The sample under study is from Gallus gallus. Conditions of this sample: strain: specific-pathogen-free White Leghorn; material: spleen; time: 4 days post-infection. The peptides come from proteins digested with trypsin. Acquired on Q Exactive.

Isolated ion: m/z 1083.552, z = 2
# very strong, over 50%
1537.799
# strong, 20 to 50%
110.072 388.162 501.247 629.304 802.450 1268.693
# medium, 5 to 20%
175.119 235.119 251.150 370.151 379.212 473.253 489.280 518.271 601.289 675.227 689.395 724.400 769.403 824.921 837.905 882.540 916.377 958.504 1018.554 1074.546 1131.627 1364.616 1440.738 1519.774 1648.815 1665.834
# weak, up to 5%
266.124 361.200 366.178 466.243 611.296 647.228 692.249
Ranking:
1) YSHLQPGDHLTDITVSVAGR - 0.99
Modified residues: none
Calculated mass: 2165.0865 Da
Backbone bonds with an ion: 11 of 19
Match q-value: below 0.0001
Measured neutral mass: 2165.089 Da
Order not shown by the fragments: Y1-S2, G7-D8, H9-L10, T11-D12, T14-V15, S16-G19
Explained peaks:
| m/z | ion |
|---|---|
| 110.072 | imm H |
| 175.119 | y1 |
| 251.150 | int. HL |
| 366.178 | int. DHL |
| 370.151 | b3-H2O |
| 379.212 | int. HLQ |
| 388.162 | b3 |
| 466.243 | int. SHLQ |
| 473.253 | a4 |
| 489.280 | y5 |
| 501.247 | b4 |
| 611.296 | b5-H2O |
| 629.304 | b5 |
| 689.395 | y7 |
| 769.403 | y15^2+ |
| 824.921 | y16-NH3^2+ |
| 958.504 | y18^2+ |
| 1018.554 | y10 |
| 1074.546 | prec-H2O^2+ |
| 1268.693 | y12 |
| 1364.616 | b12 |
| 1440.738 | y14 |
| 1537.799 | y15 |